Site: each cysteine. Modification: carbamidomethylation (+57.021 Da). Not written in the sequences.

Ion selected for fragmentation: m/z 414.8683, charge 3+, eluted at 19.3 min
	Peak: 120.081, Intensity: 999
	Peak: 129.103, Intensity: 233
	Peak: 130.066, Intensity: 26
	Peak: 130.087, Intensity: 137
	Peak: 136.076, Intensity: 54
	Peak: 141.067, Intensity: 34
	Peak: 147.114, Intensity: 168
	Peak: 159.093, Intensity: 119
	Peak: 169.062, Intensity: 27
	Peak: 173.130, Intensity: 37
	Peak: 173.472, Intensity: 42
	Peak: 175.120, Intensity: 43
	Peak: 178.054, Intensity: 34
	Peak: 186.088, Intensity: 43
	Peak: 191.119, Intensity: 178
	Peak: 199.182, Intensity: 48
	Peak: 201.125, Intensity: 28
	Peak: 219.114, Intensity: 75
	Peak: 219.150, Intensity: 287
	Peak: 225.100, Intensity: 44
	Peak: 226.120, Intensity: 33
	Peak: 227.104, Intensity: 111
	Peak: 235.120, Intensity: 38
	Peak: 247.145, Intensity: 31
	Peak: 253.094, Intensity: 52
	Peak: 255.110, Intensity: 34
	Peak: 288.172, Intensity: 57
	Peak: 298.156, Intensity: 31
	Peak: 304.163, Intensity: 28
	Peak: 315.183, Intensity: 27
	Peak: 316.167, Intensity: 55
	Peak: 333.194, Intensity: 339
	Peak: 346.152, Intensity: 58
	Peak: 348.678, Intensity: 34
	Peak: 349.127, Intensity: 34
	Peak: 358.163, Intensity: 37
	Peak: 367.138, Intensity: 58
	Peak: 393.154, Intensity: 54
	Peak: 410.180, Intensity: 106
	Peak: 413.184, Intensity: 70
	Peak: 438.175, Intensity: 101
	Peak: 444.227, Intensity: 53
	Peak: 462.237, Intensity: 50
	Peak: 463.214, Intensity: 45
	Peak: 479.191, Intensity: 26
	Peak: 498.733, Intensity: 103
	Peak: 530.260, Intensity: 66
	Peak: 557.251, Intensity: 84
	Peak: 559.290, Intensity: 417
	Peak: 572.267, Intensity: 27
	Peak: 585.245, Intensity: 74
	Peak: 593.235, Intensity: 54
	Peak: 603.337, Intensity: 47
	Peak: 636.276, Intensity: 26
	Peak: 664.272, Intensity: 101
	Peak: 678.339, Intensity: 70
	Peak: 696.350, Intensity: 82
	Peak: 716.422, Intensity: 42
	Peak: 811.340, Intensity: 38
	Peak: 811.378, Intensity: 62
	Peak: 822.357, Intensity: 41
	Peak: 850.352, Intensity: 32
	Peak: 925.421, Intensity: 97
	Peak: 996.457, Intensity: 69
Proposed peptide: VFANDHPEWK
Probability correct: 0.99
Other possibilities: none close
Calculated monoisotopic mass: 1241.5829 Da
Error: +0.1 ppm
Matched intensity: 75%
Backbone bonds with an ion: 9 of 9
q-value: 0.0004
Order not shown by the fragments: none
Assigned peaks: 120.08 [immonium F]; 129.10 [y1-18]; 130.09 [y1-17]; 147.11 [y1]; 159.09 [immonium W]; 186.09 [int AN]; 191.12 [int FA-28]; 219.11 [int FA]; 219.15 [a2]; 225.10 [int DH-28]; 227.10 [int PE]; 235.12 [int HP]; 247.15 [b2]; 253.09 [int DH]; 315.18 [y2-18]; 316.17 [y2-17]; 333.19 [y2]; 348.68 [y5^2]; 367.14 [int NDH]; 413.18 [int PEW]; 438.18 [int ANDH]; 444.23 [y3-18]; 462.24 [y3]; 463.21 [y7^2]; 479.19 [int DHPE]; 498.73 [y8^2]; 559.29 [y4]; 572.27 [y9^2]; 678.34 [y5-18]; 696.35 [y5]; 811.38 [y6]; 925.42 [y7]; 996.46 [y8]

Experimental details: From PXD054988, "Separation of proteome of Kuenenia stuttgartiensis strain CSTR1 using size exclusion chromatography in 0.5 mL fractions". Organism(s): Candidatus Kuenenia stuttgartensis. Sample details: run type: fraction series; strain: CSTR1; material: cell extract; extract: size exclusion fraction F18 (0.5 mL); fraction: F18. The digestion used trypsin. Recorded with HCD fragmentation (instrument: Orbitrap Fusion).